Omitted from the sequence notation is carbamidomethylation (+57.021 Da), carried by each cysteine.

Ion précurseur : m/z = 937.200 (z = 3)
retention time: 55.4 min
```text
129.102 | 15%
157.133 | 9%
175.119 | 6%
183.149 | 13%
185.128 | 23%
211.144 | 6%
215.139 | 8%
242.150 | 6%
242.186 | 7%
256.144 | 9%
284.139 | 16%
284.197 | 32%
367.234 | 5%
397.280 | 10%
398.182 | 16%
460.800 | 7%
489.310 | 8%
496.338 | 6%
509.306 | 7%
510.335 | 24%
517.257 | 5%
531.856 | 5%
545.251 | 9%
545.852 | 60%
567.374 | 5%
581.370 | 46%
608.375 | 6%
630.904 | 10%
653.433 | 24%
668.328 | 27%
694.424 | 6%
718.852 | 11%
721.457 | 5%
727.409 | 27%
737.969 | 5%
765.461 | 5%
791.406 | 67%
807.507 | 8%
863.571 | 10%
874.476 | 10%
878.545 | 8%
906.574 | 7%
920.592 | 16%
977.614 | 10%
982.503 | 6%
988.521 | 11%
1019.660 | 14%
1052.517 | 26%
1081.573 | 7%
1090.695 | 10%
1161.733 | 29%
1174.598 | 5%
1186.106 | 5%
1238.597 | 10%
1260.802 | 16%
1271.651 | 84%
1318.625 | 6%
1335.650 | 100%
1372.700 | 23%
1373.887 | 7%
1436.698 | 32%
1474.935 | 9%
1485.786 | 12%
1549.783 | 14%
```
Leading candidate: ALVLKQPIGVAAVITPWNFPSAM(ox)ITR, confident
Formula: C131H213N33O33S; Monoisotopic mass: 2808.5724 Da; Explained intensity: 89%; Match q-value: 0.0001; Protein match: Succinate-semialdehyde dehydrogenase, mitochondrial (ALDH5A1, P51649); Organism: Homo sapiens; Measured neutral mass: 2808.578 Da
Peaks accounted for: 157.133: a2; 175.119: y1; 183.149: int PI-CO; 185.128: b2; 211.144: int PI; 215.139: int IT; 242.150: int VAA; 242.186: int LK; 256.144: int PW-CO; 284.139: int PW; 284.197: b3; 367.234: b7-NH3(2+); 397.280: b4; 398.182: int PWN; 460.800: b9(2+); 509.306: int PIGVAA; 510.335: b10(2+); 545.251: int PWNF; 545.852: b11(2+); 581.370: b12(2+); 630.904: b13(2+); 653.433: b6; 668.328: y11(2+); 718.852: y12(2+); 727.409: y7-CH4SO; 737.969: b15(2+); 791.406: y7; 863.571: b8; 874.476: y8-CH4SO; 920.592: b9; 988.521: y9-CH4SO; 1019.660: b10; 1052.517: y9; 1090.695: b11; 1161.733: b12; 1174.598: y10-CH4SO; 1238.597: y10; 1260.802: b13; 1271.651: y11-CH4SO; 1318.625: y11-NH3; 1335.650: y11; 1372.700: y12-CH4SO; 1373.887: b14; 1436.698: y12; 1474.935: b15; 1485.786: y13-CH4SO; 1549.783: y13

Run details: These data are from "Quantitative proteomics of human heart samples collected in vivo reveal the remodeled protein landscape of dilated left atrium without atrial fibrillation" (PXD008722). Species sampled: Homo sapiens. Experimental condition: material: right atrium biopsy; clinical group: mitral valve regurgitation; fraction: 8. Proteolysis was carried out with trypsin. Fragmentation was carried out by HCD, with Q Exactive as the instrument.